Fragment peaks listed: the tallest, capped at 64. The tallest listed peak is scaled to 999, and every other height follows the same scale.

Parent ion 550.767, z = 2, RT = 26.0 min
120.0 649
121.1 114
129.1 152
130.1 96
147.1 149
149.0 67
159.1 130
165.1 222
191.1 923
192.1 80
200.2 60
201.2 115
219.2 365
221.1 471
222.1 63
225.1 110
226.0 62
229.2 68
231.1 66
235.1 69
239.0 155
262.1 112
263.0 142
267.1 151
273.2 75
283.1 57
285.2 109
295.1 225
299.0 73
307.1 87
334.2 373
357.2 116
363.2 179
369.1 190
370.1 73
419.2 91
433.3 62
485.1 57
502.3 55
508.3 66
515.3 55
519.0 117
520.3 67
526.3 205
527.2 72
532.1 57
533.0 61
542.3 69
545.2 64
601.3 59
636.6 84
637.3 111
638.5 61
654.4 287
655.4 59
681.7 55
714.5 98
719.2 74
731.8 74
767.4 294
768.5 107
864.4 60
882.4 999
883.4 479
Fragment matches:
147.1 → y1 +K
262.1 → y2 +D
363.2 → y3 +T
526.3 → y4 +Y
654.4 → y5 +Q
767.4 → y6 +I
882.4 → y7 +D
515.3 → y8²⁺ +F
219.2 → b2 +AF
334.2 → b3 +D
129.1 → y1-H2O
508.3 → y4-H2O
637.3 → y5-NH3
864.4 → y7-H2O
201.2 → b2-H2O
191.1 → a2
120.0 → Imm-F
527.2 → y4 M+1
638.5 → y5-NH3 M+1
655.4 → y5 M+1
768.5 → y6 M+1
883.4 → y7 M+1
Best match: AFDIQYTDK
Match probability: 0.99
Mods: none | Elemental formula: C50H73N11O17 | Monoisotopic mass: 1099.5186 Da | Intensity explained: 58% | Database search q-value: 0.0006 | Organism: Ruminiclostridium cellulolyticum | Stretches of unproven order: none

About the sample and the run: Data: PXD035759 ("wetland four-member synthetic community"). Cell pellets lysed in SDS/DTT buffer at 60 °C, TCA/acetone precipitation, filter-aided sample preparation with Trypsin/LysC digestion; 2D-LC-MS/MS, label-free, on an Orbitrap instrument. Conditions of this sample: organism: Ruminiclostridium cellulolyticum + Desulfovibrio vulgaris + Methanospirillum hungatei + Methanosaeta concilii; strain: H10 + Hildenborough + JF-1 + GP6; material: cells (quad-culture cell pellet); medium: modified VM medium with 10 g/L cellulose. Digest: trypsin. Instrument: LTQ Orbitrap Elite, HCD. Fragment tolerance: 0.5 m/z.